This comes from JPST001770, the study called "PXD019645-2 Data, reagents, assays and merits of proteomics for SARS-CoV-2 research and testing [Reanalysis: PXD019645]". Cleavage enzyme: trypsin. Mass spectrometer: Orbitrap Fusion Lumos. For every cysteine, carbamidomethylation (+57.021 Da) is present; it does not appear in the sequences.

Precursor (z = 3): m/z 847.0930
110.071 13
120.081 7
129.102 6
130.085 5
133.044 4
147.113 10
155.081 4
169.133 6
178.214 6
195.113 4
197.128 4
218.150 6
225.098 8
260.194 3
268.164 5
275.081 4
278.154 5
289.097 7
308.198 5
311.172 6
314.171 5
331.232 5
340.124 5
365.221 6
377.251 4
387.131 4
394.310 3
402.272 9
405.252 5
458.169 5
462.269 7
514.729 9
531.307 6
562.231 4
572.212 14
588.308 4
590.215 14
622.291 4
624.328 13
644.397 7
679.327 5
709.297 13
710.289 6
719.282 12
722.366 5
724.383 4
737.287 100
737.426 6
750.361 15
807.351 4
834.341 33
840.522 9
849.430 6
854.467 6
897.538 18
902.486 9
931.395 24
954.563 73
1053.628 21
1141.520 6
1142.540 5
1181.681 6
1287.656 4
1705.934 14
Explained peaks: 147.113 [y1+ +K]; 218.150 [y2+ +A]; 331.232 [y3+ +L]; 402.272 [y4+ +A]; 531.307 [y5+ +E]; 644.397 [y6+ +L]; 840.522 [y8+ +PV]; 897.538 [y9+ +G]; 954.563 [y10+ +G]; 1053.628 [y11+ +V]; 1181.681 [y13+ +GA]; 1705.934 [y18+]; 225.098 [b2+ +HS]; 340.124 [b3+ +D]; 590.215 [b5+ +SY]; 737.287 [b6+ +F]; 834.341 [b7+ +P]; 931.395 [b8+ +P]; 514.729 [b9++ +P]; 1141.520 [b10+ +L]; 129.102 [y1-H2O+]; 130.085 [y1-NH3+]; 572.212 [b5-H2O+]; 719.282 [b6-H2O+]; 709.297 [a6+]; 155.081 [GP internal]; 169.133 [PV-CO internal]; 195.113 [PP internal]; 197.128 [PV internal]; 268.164 [PLG internal]; 275.081 [GCG internal]; 289.097 [CGA internal]; 308.198 [PPL internal]; 311.172 [VGGP internal]; 314.171 [LEA internal]; 365.221 [PPLG internal]; 405.252 [PPPL internal]; 462.269 [PPPLG internal]; 110.071 [immonium H]; 120.081 [immonium F]; 133.044 [immonium C(cam)]
ID: HSDSYFPPPLGCGAVGGPVLEALAK (99%)
Modifications: only the fixed ones; Calculated mass: 2538.2577 Da; Matched intensity: 80%; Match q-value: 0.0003; Neutral mass: 2538.257 Da; Order not shown by the fragments: H1-S2, S4-Y5, G11-C12, G13-A14, P18-V19